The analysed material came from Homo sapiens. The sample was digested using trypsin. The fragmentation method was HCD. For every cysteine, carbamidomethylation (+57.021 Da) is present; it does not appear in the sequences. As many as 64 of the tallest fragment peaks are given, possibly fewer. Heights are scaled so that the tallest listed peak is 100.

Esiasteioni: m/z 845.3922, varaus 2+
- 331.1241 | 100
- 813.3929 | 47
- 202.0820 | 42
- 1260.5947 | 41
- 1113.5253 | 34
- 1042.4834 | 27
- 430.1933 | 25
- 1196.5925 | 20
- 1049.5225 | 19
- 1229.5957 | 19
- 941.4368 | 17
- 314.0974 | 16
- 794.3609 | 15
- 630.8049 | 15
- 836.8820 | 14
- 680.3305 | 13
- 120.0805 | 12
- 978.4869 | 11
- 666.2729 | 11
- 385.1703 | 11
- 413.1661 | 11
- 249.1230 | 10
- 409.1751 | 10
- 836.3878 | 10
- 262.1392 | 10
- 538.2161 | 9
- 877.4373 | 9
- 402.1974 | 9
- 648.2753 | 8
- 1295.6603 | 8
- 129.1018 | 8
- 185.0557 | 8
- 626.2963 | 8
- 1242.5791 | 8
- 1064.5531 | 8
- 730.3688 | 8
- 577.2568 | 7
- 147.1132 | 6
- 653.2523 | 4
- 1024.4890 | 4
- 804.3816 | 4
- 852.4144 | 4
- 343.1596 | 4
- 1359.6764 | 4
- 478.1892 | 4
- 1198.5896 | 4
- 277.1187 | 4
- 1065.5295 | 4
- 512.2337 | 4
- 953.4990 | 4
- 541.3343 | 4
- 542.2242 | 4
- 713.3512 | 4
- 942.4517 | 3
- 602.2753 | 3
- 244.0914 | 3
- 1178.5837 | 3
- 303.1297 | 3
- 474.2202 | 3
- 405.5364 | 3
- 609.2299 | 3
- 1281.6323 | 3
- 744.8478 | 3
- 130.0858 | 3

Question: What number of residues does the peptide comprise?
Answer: The peptide has 14 residues.

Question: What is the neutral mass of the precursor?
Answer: The value is 1688.770 Da, the product of (m/z − 1.00728) and 2.

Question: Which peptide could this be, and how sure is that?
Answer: SNEVFATFKQEM[Oxidation]DK (firm)

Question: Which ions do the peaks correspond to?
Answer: imm(F) 120.0805, y1-18 129.1018, y1-17 130.0858, y1 147.1132, b2-17 185.0557, b2 202.0820, int NE 244.0914, int TF 249.1230, y2 262.1392, a3 303.1297, b3-17 314.0974, b3 331.1241, int NEV 343.1596, a4 402.1974, y3 409.1751, b4-17 413.1661, b4 430.1933, y4-64 474.2202, y4 538.2161, b5 577.2568, y5-64 602.2753, y10^2 630.8049, y5-18 648.2753, y5 666.2729, y11^2 680.3305, y6-64 730.3688, y12^2 744.8478, y6 794.3609, precursor-64^2 813.3929, precursor-18^2 836.3878, precursor-17^2 836.8820, y7-64 877.4373, y7 941.4368, y8-64 978.4869, y8-18 1024.4890, y8 1042.4834, y9-64 1049.5225, y9 1113.5253, y10-64 1196.5925, y10-18 1242.5791, y10 1260.5947, y11-64 1295.6603, y11 1359.6764

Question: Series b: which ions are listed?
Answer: b2, b3, b4 and b5.